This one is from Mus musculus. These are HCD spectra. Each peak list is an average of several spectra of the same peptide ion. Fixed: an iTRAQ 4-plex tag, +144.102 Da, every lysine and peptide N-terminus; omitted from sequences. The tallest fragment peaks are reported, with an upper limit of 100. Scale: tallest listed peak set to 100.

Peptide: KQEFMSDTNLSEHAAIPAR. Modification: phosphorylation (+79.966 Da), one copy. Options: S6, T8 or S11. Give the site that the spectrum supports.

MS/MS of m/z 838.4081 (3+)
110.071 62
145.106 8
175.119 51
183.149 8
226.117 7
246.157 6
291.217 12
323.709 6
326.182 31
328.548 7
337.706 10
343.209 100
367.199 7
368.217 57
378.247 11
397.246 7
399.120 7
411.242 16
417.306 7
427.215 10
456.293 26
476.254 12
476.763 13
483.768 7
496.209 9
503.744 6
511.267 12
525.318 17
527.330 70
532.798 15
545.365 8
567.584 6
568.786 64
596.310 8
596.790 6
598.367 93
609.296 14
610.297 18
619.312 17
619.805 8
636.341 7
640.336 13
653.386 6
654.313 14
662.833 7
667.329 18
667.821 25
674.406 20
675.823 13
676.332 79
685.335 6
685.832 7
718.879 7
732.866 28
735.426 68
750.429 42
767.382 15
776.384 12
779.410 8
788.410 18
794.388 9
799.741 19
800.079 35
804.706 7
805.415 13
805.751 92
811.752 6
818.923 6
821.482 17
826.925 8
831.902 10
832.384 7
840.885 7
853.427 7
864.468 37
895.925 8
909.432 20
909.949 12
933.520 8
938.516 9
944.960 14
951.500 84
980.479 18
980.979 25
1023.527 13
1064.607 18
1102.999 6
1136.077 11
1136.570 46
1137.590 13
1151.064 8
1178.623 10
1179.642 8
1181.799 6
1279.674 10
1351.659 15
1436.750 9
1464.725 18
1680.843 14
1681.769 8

A fit to y12++ at 640.336 and y12 at 1279.674 is obtained with S6 and not with T8. Ion(s) y10++ at 532.798, y12++ at 640.336 and y9 at 951.500: match for S6, no match for S11. The site is S6, that is, KQEFMS[+79.9663]DTNLSEHAAIPAR.

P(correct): 0.99
Ions assigned: [(175.119, "y1"), (246.157, "y2"), (343.209, "y3"), (456.293, "y4"), (527.330, "y5"), (598.367, "y6"), (735.426, "y7"), (368.217, "y7++"), (864.468, "y8"), (951.500, "y9"), (476.254, "y9++"), (532.798, "y10++"), (1178.623, "y11"), (1279.674, "y12"), (640.336, "y12++"), (417.306, "b1"), (545.365, "b2"), (674.406, "b3"), (337.706, "b3++"), (821.482, "b4"), (411.242, "b4++"), (476.763, "b5++"), (326.182, "y3-NH3"), (511.267, "b6-H3PO4++"), (1136.570, "b7-H3PO4"), (568.786, "b7-H3PO4++"), (619.312, "b8-H3PO4++"), (1351.659, "b9-H3PO4"), (676.332, "b9-H3PO4++"), (1464.725, "b10-H3PO4"), (732.866, "b10-H3PO4++"), (776.384, "b11-H3PO4++"), (909.432, "b13-H3PO4++"), (944.960, "b14-H3PO4++"), (980.479, "b15-H3PO4++"), (805.751, "parent-H3PO4+++"), (110.071, "H immonium"), (145.106, "whole tag"), (619.805, "b8-H3PO4++ iso1"), (909.949, "b13-H3PO4++ iso1"), (980.979, "b15-H3PO4++ iso1"), (1137.590, "b7-H3PO4 iso1"), (1179.642, "y11 iso1")]